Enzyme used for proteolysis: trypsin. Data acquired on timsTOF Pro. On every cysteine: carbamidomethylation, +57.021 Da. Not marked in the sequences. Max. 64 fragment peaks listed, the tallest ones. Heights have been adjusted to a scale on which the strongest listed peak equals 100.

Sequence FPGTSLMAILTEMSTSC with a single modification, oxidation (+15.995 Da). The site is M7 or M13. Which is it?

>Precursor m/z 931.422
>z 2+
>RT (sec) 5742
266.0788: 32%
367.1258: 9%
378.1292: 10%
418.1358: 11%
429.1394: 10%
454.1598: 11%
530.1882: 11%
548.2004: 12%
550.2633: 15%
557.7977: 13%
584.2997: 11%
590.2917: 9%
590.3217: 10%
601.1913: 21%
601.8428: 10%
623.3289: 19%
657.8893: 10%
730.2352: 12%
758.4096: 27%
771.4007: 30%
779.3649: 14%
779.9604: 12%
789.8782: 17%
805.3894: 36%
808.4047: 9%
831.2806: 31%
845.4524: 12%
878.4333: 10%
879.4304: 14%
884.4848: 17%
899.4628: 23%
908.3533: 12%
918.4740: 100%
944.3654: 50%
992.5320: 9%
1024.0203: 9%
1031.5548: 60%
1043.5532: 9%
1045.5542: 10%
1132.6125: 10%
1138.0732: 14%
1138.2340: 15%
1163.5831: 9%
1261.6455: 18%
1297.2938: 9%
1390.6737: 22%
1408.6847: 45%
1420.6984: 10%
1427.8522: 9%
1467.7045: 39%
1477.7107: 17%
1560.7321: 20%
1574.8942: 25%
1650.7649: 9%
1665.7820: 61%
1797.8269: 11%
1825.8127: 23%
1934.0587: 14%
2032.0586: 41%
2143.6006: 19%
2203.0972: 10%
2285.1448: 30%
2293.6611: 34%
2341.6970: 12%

Fits M13, not M7: b9 at 918.4740, y8 at 944.3654 and b10 at 1031.5548. The modification is on M13: FPGTSLMAILTEM[+15.9949]STSC.

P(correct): 0.99
Peak identities: 266.0788 [y2], 367.1258 [y3], 454.1598 [y4], 601.1913 [y5], 730.2352 [y6], 831.2806 [y7], 944.3654 [y8], 805.3894 [b8], 918.4740 [b9], 1031.5548 [b10], 1132.6125 [b11], 1261.6455 [b12], 1408.6847 [b13], 1650.7649 [y16-64], 1390.6737 [b13-18], 1477.7107 [b14-18], 1665.7820 [b16-18], 378.1292 [int. TEM[+15.9949]]